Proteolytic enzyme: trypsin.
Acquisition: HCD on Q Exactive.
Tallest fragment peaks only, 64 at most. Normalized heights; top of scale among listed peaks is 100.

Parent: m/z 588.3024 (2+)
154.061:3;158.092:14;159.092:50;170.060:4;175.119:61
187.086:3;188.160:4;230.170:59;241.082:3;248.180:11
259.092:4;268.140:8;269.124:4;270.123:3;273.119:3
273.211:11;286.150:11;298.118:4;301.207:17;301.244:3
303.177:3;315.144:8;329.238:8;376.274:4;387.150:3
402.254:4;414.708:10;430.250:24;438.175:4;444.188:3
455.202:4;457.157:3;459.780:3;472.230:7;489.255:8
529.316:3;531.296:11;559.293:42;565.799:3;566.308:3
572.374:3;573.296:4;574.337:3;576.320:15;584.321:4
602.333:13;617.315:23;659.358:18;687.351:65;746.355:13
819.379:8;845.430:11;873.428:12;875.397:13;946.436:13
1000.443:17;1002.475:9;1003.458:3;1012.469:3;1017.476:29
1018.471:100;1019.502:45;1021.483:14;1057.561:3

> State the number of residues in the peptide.
Length: 7 residues.

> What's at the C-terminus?
Arginine, i.e. R.

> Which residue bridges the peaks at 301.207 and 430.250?
The interval measures 129.043 and matches glutamate (E), residue mass 129.043.

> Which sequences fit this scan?
[+229.1629]-AEEQWQR (near certain, 99%)

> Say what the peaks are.
687.351 b4 | 175.119 y1 | 230.170 whole tag | 159.092 imm(W) | 559.293 b3 | 430.250 b2 | 617.315 y4 | 659.358 a4 | 301.207 b1 | 158.092 y1-NH3 | 746.355 y5 | 875.397 y6 | 873.428 b5 | 286.150 y2-NH3 | 273.211 a1 | 845.430 a5 | 531.296 a3 | 489.255 y3 | 315.144 internal QW | 472.230 y3-NH3 | 259.092 internal EE | 402.254 a2 | 303.177 y2 | 241.082 internal EE-H2O | 387.150 internal EEQ | 444.188 internal EQW

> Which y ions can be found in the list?
y1, y2, y3, y4, y5 and y6.

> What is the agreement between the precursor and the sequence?
By calculation the m/z is 588.3040, which means an error of -2.7 ppm.

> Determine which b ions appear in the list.
b1, b2, b3, b4 and b5.

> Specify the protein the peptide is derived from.
Phospholipid-transporting ATPase IC (ATP8B1, O43520), residues 1187 to 1193.